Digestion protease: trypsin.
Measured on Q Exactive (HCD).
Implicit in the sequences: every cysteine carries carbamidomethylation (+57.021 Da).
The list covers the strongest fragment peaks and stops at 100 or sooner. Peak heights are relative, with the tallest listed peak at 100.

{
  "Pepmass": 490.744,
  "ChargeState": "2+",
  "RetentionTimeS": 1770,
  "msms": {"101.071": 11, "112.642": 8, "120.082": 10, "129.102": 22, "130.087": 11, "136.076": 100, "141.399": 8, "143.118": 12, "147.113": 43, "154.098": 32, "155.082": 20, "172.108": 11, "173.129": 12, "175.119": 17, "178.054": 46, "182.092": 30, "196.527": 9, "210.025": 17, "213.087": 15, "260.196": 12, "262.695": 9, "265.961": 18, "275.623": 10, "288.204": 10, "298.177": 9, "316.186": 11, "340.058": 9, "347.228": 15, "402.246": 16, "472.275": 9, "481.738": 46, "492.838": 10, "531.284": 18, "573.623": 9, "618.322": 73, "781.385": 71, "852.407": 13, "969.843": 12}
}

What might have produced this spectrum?
QAYSENIR (prob. 99%)

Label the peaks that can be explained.
- a1, 101.071
- Imm-Y, 136.076
- a2, 172.108
- y1, 175.119
- b2-H2O, 182.092
- y2, 288.204
- y3, 402.246
- parent-H2O++, 481.738
- y4, 531.284
- y5, 618.322
- y6, 781.385

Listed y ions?
y1, y2, y3, y4, y5 and y6.